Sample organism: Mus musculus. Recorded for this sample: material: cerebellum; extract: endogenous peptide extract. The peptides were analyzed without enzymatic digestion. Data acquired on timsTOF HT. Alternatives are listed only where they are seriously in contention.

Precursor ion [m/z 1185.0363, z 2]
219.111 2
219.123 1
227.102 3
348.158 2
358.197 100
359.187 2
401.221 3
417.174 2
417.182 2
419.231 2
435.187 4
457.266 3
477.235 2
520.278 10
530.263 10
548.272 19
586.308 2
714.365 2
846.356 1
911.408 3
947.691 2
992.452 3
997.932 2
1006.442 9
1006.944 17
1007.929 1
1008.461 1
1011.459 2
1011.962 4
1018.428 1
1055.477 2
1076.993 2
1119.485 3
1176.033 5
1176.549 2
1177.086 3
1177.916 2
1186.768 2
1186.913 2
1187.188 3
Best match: FAESLPSDEEGENYSKEVPEI (0.90)
Elemental formula: C103H153N23O41
Monoisotopic mass: 2368.0594 Da
Share of listed intensity explained: 82%
Protein match: Proenkephalin-A (Penk, P22005)
Location: 238-258
Species: Mus musculus
Annotated peaks:
219.111 2 b2
219.123 1 none
227.102 3 int PE
348.158 2 b3
358.197 100 y3
359.187 2 none
401.221 3 none
417.174 2 b4-18
417.182 2 none
419.231 2 none
435.187 4 b4
457.266 3 y4
477.235 2 none
520.278 10 a5
530.263 10 b5-18
548.272 19 b5
586.308 2 y5
714.365 2 none
846.356 1 none
911.408 3 y16^2
947.691 2 none
992.452 3 none
997.932 2 b18-17^2
1006.442 9 b18^2
1006.944 17 b18^2 isotope
1007.929 1 none
1008.461 1 none
1011.459 2 y18^2
1011.962 4 y18^2 isotope
1018.428 1 none
1055.477 2 none
1076.993 2 none
1119.485 3 b20^2
1176.033 5 p-18^2
1176.549 2 none
1177.086 3 none
1177.916 2 none
1186.768 2 none
1186.913 2 none
1187.188 3 none